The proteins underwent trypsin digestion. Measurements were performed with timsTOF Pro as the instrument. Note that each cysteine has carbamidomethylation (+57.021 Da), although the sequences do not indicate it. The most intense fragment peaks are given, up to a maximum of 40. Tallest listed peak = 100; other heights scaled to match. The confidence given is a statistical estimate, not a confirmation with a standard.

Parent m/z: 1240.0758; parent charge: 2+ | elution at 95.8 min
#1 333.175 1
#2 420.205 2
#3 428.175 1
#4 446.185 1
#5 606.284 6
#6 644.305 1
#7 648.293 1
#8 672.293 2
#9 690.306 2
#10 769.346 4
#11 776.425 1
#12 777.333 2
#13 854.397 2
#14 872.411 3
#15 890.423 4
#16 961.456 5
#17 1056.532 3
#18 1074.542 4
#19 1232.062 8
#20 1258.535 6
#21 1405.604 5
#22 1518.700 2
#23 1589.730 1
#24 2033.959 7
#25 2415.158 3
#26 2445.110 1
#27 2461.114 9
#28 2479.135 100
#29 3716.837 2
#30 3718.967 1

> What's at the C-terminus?
Lysine, i.e. K.

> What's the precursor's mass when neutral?
It is 2478.137 Da, since (m/z − 1.00728) × 2 gives that value.

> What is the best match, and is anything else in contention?
- ETTNPFSLALFNDM[Oxidation]LYWSDAK (99%)

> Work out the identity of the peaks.
333.18 y3+ | 420.21 y4+ | 428.18 b4-H2O+ | 446.19 b4+ | 606.28 y5+ | 672.29 b6-H2O+ | 690.31 b6+ | 769.35 y6+ | 777.33 b7+ | 872.41 b8-H2O+ | 890.42 b8+ | 961.46 b9+ | 1056.53 b10-H2O+ | 1074.54 b10+ | 1258.54 y10+ | 1405.60 y11+ | 1518.70 y12+ | 1589.73 y13+ | 2033.96 y17+ | 2479.14 parent+

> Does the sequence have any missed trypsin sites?
None.

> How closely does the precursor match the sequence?
Error in ppm: -1.7 (calculated m/z 1240.0779).

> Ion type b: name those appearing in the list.
b4, b6, b7, b8, b9 and b10.